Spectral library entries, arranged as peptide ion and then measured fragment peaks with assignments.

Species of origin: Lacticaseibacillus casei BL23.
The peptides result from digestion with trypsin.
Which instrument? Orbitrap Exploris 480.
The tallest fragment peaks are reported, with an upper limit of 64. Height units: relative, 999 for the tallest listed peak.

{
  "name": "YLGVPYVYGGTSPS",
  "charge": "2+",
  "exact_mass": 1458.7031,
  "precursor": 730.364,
  "peaks": [[129.1019, 37, "internal GV-CO"], [136.0759, 140, "immonium Y"], [157.0972, 35, "internal GV"], [159.0910, 13], [171.0898, 16], [185.0921, 69, "y2-H2O"], [198.0880, 13], [203.1028, 999, "y2"], [230.0776, 17], [233.1289, 56, "internal PY-CO"], [249.1602, 263, "a2"], [261.1256, 168, "internal PY"], [263.1397, 14, "internal YV"], [267.1091, 13], [270.1707, 20], [272.1219, 24, "y3-H2O"], [277.1544, 212, "b2"], [285.1188, 29], [290.1350, 105, "y3"], [303.1550, 23], [318.1447, 16], [332.1978, 26], [334.1767, 312, "b3"], [360.1903, 193, "internal VPY"], [405.2466, 171, "a4"], [413.1428, 13], [417.2134, 28, "internal GVPY"], [424.1884, 15], [430.1775, 23], [433.2472, 49, "b4"], [448.1821, 63], [466.1952, 30], [469.2048, 13], [487.2471, 28], [495.2619, 50], [505.2271, 17, "y6"], [516.2817, 22], [523.2545, 90, "internal PYVY"], [530.2949, 15, "b5"], [547.2532, 15], [552.2834, 32], [564.2784, 13], [580.2762, 57, "internal PYVYG"], [594.2897, 17], [609.3010, 30], [632.2667, 26], [637.2968, 39, "internal PYVYGG"], [650.2869, 19], [665.3712, 33], [668.2887, 50, "y7"], [679.3430, 34], [693.3592, 87, "b6"], [710.3497, 26], [720.3364, 87], [738.3493, 24], [779.3644, 23], [781.3521, 14], [789.3604, 43], [792.4243, 41, "b7"], [807.3670, 97], [825.3798, 51], [856.4208, 26], [991.4551, 31], [1027.4731, 58, "y10"]]
}
Match confidence: 0.99